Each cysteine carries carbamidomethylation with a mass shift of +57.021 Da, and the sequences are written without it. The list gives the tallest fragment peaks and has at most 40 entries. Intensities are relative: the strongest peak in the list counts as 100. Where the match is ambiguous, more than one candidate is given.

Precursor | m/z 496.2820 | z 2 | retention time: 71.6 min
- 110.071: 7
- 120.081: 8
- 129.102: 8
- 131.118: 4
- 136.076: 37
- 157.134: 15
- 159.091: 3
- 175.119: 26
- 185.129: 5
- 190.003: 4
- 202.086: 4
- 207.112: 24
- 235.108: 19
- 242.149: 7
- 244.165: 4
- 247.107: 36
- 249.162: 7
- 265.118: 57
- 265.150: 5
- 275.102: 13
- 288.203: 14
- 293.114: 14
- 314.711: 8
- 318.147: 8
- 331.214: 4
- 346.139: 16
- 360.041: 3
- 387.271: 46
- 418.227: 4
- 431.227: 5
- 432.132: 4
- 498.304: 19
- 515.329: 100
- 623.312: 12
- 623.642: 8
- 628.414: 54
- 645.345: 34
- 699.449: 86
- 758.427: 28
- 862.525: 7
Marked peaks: y(1) +R 175.12, y(2) +L 288.20, y(3) +V 387.27, y(4) +Q 515.33, y(5) +L 628.41, y(5)++ 314.71, y(6) +A 699.45, b(2) +EY 293.11, y(4)-NH3 498.30, b(2)-H2O 275.10, b(3)-H2O 346.14, a(2) 265.12, internal AL-CO 157.13, internal AL 185.13, internal YA-CO 207.11, internal YA 235.11, internal LQ 242.15, Y immonium 136.08
Leading candidate: EYALQVLR 99%
Modifications: none
Chemical formula: C45H74N12O13
Monoisotopic mass: 990.5498 Da
Matched intensity: 73%
Observed mass: 990.549 Da
Residues the ladder does not order: E1-Y2

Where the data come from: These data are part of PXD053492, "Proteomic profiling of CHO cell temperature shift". The sample under study is from Cricetulus griseus. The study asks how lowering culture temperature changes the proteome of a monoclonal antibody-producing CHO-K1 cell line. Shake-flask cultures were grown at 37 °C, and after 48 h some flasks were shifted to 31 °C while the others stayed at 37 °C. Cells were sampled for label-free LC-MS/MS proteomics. The sample: strain: CHO-K1 (monoclonal antibody producing); material: cells; medium: SFM-II; treatment: 37 °C (no shift). The protease here was trypsin. Fragment spectra were generated by HCD and measured on Orbitrap Eclipse.